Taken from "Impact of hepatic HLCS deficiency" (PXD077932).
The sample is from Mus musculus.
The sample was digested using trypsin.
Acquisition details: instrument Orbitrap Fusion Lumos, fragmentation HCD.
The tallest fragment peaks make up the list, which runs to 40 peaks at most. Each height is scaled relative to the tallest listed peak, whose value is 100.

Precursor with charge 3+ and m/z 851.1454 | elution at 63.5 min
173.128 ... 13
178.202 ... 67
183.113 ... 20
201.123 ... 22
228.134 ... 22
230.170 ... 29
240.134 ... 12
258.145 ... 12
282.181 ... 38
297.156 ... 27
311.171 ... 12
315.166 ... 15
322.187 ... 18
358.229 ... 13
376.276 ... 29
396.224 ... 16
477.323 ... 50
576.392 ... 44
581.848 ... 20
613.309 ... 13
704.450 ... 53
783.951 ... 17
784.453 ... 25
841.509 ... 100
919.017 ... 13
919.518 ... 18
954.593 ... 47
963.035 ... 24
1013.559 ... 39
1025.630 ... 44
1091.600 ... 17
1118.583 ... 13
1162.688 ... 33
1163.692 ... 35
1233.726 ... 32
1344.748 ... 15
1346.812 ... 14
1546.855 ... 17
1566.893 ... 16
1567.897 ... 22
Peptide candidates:
* ISVAGVTSGNVGYLAHAIHQVTK[+229.1629] 99%
PTMs: a TMT 6/10/11-plex tag on K23
Molecular formula: C111[13C]4H188N31[15N]O33
Calculated mass: 2550.4121 Da
Intensity explained: 75%
Protein match: Aspartate aminotransferase, mitochondrial (Got2, P05202)
Protein's organism: Mus musculus
Order not fixed by the main ion series: I1-S2, V3-S8, G9-V11, G12-Y13
What each peak is:
173.128 ... 13 a2
178.202 ... 67 none
183.113 ... 20 b2-18
201.123 ... 22 b2
228.134 ... 22 internal-QV
230.170 ... 29 intact tag
240.134 ... 12 internal-SVA-18
258.145 ... 12 internal-SVA
282.181 ... 38 b3-18
297.156 ... 27 none
311.171 ... 12 none
315.166 ... 15 internal-SVAG
322.187 ... 18 internal-LAH
358.229 ... 13 none
376.276 ... 29 y1
396.224 ... 16 none
477.323 ... 50 y2
576.392 ... 44 y3
581.848 ... 20 y8^2+
613.309 ... 13 none
704.450 ... 53 y4
783.951 ... 17 y12^2+
784.453 ... 25 y12^2+ isotope
841.509 ... 100 y5
919.017 ... 13 y15^2+
919.518 ... 18 y15^2+ isotope
954.593 ... 47 y6
963.035 ... 24 none
1013.559 ... 39 none
1025.630 ... 44 y7
1091.600 ... 17 none
1118.583 ... 13 none
1162.688 ... 33 y8
1163.692 ... 35 y8 isotope
1233.726 ... 32 y9
1344.748 ... 15 none
1346.812 ... 14 y10
1546.855 ... 17 none
1566.893 ... 16 y12
1567.897 ... 22 y12 isotope